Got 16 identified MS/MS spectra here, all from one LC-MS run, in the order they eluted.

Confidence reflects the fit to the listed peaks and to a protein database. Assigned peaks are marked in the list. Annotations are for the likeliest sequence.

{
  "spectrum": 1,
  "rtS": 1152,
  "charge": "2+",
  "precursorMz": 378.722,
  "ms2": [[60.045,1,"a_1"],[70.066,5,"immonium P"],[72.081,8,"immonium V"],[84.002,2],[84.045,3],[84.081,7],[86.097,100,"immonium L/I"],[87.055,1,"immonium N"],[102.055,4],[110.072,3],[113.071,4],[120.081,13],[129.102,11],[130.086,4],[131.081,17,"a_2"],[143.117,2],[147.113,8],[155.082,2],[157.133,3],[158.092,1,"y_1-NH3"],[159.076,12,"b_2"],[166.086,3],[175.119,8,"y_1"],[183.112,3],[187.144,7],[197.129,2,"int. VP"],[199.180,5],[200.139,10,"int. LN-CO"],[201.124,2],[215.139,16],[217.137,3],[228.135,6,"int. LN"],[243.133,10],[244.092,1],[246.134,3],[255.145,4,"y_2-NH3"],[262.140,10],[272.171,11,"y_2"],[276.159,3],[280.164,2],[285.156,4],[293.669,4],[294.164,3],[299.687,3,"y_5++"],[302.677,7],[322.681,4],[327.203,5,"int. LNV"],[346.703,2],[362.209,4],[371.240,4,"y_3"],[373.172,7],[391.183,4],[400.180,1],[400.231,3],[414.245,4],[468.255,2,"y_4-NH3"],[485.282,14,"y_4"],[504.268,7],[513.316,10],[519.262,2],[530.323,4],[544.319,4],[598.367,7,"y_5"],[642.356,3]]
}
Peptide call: SALNVPR (99%)
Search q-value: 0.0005; Residues the ladder does not order: S1-A2

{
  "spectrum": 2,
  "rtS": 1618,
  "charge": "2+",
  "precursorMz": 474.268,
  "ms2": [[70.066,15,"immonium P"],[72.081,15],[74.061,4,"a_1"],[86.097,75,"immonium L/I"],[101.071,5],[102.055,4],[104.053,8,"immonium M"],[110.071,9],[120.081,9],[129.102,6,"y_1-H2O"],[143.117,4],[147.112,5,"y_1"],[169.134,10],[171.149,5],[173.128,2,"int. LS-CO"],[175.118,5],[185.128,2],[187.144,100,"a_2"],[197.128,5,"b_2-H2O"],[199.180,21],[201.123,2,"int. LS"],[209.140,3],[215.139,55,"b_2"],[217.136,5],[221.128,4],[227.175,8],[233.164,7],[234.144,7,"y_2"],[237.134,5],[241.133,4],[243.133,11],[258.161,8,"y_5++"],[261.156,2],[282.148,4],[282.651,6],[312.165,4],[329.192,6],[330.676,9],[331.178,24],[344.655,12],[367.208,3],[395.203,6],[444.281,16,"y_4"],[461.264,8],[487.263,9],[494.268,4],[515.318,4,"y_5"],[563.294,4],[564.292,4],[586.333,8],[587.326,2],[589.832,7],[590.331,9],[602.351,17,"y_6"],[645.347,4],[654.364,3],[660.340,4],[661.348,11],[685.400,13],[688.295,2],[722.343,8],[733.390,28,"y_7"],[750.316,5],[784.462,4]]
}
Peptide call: TLMSAPLSK (90%)
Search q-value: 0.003; Residues the ladder does not order: T1-L2, P6-L7

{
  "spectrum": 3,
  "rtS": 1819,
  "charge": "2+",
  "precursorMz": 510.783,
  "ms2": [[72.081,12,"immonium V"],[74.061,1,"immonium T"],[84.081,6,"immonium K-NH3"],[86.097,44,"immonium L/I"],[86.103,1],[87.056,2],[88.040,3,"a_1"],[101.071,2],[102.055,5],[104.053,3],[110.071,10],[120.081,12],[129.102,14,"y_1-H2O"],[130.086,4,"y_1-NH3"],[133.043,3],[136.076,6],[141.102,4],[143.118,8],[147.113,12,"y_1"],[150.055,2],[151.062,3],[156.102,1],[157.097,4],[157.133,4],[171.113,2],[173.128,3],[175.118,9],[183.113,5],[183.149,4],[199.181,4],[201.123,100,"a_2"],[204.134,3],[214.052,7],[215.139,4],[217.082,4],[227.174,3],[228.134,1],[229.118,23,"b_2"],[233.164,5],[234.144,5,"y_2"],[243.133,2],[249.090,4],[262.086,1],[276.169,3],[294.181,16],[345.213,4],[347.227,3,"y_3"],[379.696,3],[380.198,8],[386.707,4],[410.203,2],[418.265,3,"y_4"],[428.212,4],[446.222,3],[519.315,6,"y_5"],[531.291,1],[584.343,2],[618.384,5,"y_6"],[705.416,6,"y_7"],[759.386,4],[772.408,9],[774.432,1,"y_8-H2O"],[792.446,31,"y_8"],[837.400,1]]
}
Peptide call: DISSVTAISK (99%)
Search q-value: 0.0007; Residues the ladder does not order: D1-I2

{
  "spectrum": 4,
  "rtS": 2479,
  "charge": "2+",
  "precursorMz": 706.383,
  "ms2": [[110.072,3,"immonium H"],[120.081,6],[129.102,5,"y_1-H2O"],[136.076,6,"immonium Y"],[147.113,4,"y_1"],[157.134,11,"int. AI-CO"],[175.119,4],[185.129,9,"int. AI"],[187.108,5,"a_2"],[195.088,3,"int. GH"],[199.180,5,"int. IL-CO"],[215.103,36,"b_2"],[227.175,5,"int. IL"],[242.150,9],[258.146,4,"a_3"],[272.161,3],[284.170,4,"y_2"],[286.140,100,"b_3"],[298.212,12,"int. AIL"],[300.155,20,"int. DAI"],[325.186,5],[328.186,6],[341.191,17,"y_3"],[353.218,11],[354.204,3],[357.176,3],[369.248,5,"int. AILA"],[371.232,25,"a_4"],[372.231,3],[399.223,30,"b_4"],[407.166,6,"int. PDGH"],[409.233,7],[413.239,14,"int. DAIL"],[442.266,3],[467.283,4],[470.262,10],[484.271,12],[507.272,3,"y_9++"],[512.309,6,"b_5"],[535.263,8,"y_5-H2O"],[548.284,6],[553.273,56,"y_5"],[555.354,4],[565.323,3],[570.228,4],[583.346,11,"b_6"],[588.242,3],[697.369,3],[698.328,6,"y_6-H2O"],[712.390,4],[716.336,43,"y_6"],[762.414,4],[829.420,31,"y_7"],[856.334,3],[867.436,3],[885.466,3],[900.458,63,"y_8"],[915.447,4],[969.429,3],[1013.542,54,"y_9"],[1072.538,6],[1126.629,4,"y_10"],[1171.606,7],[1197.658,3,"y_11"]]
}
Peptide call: VDAILAIYPDGHK (99%)
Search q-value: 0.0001; Residues the ladder does not order: V1-D2, P9-D10

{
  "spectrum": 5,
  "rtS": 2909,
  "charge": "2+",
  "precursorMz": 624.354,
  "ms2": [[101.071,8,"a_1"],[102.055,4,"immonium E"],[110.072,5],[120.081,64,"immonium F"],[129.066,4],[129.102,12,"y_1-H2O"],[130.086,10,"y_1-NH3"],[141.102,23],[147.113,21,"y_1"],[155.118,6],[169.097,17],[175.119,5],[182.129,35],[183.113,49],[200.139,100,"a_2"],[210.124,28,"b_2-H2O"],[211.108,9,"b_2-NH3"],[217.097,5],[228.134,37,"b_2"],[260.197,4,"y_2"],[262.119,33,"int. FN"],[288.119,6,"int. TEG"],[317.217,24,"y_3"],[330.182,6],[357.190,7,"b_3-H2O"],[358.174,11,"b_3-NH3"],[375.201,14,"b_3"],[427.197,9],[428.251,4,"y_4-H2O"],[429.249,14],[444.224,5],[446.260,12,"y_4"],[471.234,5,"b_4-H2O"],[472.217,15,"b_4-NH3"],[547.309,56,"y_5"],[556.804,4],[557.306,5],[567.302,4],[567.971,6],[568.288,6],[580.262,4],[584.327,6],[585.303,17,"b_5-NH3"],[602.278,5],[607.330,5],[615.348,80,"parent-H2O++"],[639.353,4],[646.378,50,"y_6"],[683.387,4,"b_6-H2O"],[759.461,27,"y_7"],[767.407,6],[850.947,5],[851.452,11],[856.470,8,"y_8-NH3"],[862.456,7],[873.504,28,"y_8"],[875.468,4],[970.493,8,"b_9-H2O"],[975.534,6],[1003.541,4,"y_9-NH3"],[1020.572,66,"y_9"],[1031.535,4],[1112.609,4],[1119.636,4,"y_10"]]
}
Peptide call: QVFNLVTEGIK (99%)
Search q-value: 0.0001; Residues the ladder does not order: none

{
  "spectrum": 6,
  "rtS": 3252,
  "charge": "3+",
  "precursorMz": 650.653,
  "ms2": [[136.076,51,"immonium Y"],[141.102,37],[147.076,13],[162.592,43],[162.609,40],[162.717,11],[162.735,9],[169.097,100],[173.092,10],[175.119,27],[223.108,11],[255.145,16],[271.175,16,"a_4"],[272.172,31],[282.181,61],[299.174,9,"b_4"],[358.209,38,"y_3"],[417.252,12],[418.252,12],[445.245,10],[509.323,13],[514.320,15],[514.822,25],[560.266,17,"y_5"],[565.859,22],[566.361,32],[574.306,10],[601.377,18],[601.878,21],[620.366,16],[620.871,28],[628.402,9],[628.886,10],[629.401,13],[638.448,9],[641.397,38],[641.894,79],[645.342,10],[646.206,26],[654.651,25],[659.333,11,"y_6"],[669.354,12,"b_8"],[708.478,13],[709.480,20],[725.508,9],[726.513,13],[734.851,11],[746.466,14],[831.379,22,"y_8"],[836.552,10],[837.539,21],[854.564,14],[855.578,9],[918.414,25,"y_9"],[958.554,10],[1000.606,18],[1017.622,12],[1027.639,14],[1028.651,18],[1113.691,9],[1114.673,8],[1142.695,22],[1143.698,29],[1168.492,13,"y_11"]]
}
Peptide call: AGGIVEAAISYSGDVSDPNK (90%)
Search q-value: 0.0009; Residues the ladder does not order: A1-I4, V5-A8, S10-Y11, G13-D14, S16-D17, P18-K20

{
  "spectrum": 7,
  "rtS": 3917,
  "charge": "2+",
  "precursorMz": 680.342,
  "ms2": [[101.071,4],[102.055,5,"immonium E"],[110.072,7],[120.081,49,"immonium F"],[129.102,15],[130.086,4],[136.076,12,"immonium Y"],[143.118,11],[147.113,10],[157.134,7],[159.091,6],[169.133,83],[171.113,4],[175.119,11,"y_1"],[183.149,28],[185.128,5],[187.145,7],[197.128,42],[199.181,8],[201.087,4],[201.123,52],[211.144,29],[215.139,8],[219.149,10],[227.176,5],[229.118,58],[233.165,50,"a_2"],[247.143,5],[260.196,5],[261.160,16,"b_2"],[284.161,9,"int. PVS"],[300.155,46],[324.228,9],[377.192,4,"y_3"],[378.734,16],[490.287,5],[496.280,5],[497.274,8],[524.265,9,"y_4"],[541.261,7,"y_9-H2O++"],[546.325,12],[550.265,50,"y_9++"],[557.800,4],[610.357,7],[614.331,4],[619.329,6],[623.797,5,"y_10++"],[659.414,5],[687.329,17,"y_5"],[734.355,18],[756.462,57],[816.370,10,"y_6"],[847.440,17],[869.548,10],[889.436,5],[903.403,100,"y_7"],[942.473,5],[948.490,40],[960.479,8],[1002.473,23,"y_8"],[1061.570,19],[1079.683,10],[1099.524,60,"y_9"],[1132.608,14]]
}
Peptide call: LFPVSEYFMAR (99%)
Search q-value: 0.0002; Residues the ladder does not order: M9-A10

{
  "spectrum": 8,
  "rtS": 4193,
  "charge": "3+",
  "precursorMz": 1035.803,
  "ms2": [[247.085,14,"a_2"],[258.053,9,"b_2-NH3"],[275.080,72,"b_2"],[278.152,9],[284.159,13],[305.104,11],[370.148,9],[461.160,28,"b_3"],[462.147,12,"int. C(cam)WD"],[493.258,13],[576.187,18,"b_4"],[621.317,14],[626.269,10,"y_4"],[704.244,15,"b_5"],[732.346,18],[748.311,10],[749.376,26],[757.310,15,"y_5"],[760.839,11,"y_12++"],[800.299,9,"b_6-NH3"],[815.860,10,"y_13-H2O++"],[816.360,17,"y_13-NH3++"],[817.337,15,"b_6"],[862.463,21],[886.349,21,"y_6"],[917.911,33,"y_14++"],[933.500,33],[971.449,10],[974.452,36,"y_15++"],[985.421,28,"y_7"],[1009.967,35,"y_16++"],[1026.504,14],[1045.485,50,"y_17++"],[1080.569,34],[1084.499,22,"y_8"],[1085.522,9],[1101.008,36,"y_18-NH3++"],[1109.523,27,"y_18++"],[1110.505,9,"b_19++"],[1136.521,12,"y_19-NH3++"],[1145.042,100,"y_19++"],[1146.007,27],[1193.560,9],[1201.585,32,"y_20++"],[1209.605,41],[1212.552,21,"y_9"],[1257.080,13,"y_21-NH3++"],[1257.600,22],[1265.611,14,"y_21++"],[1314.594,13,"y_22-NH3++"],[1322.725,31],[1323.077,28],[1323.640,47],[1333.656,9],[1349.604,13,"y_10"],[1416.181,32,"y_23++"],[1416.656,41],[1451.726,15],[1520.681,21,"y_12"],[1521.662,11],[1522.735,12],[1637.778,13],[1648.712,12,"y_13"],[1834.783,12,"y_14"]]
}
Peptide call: NC(cam)WDQLAQAALWQGNHQVVEMC(cam)YQR (99%)
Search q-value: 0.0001; Residues the ladder does not order: N1-C2, G14-N15, C22-R25

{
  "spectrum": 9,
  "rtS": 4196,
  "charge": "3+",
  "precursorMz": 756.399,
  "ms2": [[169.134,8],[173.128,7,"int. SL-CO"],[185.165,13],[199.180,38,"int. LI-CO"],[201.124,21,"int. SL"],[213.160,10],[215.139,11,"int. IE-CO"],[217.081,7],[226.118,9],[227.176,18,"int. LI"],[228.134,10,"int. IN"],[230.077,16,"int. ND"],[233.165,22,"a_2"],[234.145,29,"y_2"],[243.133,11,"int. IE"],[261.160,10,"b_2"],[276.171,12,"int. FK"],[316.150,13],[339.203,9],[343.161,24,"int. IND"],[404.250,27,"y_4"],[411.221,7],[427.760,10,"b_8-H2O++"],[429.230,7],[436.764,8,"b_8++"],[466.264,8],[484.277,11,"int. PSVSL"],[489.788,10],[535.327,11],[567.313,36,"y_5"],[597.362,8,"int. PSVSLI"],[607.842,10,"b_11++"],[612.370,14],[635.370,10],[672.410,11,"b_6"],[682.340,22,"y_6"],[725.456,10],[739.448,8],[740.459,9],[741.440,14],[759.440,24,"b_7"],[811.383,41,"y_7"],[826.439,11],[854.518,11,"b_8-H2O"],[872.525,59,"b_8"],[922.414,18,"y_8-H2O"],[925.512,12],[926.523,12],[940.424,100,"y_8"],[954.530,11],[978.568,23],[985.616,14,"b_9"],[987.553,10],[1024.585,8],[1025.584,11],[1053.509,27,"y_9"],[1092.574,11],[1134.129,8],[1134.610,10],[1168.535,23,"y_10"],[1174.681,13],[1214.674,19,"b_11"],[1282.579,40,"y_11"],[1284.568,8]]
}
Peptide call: LFKPSVSLINDIEEDYGLSK (99%)
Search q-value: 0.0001; Residues the ladder does not order: L1-F2, K3-V6, G17-L18, S19-K20

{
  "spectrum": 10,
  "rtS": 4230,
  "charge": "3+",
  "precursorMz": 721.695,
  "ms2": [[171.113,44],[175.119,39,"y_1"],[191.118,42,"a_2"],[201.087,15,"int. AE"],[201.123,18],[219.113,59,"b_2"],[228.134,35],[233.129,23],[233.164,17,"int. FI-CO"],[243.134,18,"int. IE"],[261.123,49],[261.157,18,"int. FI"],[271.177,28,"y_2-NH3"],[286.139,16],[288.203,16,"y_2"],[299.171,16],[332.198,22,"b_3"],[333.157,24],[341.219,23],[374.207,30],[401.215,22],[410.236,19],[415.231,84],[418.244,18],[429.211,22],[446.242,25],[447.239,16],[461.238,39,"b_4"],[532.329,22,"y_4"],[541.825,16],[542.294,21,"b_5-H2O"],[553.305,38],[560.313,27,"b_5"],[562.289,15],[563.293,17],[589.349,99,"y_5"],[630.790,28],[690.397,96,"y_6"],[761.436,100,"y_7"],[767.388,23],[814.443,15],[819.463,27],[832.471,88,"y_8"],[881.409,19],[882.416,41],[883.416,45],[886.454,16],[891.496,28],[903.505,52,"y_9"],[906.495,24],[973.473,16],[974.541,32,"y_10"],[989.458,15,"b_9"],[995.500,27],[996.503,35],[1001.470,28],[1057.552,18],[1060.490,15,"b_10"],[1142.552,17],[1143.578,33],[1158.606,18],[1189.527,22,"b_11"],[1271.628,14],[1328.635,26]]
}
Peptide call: AFIEVNEEGAEAAAATGMLIR (99%)
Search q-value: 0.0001; Residues the ladder does not order: A1-F2, N6-G9, M18-L19

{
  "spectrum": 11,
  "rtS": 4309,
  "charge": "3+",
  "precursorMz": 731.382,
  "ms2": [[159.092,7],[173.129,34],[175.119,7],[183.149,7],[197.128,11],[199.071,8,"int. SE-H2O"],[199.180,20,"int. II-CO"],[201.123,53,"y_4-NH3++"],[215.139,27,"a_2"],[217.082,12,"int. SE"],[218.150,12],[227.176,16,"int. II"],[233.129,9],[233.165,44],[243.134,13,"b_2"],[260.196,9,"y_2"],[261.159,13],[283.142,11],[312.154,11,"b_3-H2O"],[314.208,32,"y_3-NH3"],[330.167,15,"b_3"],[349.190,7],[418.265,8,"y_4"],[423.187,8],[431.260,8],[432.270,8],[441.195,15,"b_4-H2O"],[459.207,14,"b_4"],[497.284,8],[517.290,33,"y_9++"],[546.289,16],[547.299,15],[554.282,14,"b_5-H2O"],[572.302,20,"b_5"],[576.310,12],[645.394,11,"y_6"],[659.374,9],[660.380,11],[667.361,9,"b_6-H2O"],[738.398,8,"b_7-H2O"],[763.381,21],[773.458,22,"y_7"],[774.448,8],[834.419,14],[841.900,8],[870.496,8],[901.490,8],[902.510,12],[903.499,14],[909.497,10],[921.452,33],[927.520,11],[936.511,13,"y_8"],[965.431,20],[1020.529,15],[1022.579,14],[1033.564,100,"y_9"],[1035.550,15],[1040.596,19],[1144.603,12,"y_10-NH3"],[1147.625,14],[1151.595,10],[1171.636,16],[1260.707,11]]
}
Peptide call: EISEIIASGMQPYQNLSALK (99%)
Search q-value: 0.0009; Residues the ladder does not order: E1-I2, I6-Q11, N15-L16, S17-A18, L19-K20

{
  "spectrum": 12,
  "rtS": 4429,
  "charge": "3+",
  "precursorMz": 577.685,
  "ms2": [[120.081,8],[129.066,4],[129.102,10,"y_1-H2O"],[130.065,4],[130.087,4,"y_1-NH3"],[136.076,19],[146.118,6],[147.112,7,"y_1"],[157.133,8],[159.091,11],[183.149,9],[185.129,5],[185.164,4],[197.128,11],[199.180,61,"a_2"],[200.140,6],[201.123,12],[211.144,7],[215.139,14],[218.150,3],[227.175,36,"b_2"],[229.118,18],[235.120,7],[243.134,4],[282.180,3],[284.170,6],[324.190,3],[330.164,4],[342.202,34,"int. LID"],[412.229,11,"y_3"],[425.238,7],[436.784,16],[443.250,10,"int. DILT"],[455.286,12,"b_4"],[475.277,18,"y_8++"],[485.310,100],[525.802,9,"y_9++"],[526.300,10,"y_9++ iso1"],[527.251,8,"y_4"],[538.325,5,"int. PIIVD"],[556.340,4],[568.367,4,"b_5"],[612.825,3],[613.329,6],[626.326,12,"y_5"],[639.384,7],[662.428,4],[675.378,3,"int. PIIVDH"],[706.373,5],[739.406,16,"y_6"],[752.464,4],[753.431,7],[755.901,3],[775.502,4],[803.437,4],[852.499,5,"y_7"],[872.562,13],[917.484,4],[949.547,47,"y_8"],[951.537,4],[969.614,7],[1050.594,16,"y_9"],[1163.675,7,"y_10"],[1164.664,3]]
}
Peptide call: ILIDILTPIIVDHQK (98%)
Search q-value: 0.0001; Residues the ladder does not order: I3-D4, H13-Q14

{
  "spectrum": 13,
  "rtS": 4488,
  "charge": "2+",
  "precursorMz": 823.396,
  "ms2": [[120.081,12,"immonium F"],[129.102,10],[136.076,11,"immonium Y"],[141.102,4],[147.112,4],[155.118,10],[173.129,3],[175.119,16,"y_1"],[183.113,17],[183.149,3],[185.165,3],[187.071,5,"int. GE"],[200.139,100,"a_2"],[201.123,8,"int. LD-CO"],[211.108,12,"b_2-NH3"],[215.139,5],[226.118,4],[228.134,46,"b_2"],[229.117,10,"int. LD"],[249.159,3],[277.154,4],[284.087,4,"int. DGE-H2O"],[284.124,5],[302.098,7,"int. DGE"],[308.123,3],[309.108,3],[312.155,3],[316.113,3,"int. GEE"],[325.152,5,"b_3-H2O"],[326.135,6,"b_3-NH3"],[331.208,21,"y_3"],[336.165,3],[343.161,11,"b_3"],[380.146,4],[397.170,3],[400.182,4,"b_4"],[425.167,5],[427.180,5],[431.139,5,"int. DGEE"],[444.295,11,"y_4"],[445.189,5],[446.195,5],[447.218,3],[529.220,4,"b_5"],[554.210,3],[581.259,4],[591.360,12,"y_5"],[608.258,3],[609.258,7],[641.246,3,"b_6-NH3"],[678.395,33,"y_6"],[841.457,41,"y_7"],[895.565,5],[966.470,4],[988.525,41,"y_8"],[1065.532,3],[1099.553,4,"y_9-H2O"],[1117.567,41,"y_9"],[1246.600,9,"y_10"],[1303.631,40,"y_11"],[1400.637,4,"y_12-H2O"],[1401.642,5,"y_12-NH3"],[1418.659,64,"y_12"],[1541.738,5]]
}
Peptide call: NLDGEEFYSFLGVR (99%)
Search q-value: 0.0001; Residues the ladder does not order: N1-L2, G12-V13

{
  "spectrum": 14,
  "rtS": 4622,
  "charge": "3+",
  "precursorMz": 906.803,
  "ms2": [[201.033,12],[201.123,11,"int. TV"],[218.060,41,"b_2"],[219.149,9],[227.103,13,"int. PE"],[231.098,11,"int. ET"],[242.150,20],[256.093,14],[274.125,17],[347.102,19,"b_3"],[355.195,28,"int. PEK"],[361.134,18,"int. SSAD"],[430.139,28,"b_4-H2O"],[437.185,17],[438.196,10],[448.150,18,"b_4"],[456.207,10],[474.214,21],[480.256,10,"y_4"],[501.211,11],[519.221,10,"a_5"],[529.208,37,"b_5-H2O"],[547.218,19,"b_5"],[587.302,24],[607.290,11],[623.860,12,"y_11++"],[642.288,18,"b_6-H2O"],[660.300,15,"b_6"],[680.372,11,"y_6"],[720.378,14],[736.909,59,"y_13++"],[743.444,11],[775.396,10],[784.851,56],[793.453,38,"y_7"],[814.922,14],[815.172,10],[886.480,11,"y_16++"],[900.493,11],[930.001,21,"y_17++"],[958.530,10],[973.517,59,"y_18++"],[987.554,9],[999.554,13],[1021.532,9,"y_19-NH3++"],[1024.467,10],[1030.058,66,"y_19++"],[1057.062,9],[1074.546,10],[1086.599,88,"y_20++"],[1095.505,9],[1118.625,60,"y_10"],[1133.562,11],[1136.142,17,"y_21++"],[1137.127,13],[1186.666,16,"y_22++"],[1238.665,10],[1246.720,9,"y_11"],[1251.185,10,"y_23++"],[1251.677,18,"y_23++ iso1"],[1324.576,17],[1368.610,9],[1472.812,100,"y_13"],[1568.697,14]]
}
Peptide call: GC(cam)ETVIISSADIPEKPDLLSIFASR (99%)
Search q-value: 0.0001; Residues the ladder does not order: G1-C2, A10-I12, P13-E14, P16-L18, S20-I21, F22-R25

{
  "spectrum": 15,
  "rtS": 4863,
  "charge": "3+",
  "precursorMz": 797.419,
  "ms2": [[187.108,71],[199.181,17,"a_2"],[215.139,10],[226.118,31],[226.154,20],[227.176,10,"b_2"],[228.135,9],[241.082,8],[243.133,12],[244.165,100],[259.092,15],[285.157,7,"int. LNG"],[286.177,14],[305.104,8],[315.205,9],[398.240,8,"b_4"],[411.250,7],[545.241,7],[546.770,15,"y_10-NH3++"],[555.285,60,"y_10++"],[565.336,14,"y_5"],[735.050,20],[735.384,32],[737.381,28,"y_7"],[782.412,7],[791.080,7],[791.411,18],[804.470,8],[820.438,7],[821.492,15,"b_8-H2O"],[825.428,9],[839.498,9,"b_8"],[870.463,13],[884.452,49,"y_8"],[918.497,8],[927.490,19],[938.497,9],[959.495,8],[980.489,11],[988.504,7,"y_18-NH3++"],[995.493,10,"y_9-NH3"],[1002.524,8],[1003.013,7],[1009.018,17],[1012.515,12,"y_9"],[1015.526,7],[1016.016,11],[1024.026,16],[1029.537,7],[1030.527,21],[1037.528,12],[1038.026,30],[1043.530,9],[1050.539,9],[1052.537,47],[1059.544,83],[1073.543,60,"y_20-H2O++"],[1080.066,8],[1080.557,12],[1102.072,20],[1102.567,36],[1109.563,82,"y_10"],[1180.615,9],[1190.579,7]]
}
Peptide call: LLNGLNLTIEEAPQFGDFSALK (90%)
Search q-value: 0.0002; Residues the ladder does not order: N3-G4, L5-T8, I9-A12, G16-D17, F18-K22

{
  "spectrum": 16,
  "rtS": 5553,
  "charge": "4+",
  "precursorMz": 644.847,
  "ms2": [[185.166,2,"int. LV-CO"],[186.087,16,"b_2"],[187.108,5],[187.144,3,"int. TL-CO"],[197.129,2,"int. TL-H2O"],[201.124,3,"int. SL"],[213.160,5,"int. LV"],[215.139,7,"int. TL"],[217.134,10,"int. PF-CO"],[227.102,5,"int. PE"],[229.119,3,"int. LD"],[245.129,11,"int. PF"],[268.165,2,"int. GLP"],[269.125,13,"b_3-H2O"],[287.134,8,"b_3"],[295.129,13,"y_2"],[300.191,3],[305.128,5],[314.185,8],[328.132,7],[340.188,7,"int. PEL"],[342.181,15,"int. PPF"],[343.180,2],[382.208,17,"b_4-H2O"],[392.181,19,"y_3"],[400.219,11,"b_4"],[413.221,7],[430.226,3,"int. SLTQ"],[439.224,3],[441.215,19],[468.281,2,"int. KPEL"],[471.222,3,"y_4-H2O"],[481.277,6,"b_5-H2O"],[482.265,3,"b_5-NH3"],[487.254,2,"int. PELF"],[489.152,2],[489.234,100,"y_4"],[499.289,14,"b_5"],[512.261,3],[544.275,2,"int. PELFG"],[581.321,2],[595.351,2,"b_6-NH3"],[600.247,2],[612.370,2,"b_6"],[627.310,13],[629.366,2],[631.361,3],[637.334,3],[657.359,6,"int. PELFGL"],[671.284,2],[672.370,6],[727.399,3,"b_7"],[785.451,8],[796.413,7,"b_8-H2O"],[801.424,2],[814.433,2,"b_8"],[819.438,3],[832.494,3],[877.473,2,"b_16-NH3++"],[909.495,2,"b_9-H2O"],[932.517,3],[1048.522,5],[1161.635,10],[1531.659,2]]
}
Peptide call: NATLVLDSLTQFKPELFGLPPFE (99%)
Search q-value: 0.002; Residues the ladder does not order: N1-A2, L9-L19, F22-E23

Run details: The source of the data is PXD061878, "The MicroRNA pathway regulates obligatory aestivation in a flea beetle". Organism(s): Psylliodes chrysocephalus. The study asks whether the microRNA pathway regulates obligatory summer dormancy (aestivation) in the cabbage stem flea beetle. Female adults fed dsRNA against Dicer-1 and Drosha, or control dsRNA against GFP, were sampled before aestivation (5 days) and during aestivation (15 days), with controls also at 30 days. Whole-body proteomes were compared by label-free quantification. Recorded for this sample: material: whole body, adult females (pool of 4). Enzymatic digestion was performed using trypsin. The fragmentation method was HCD, and the measurements were made on Q Exactive.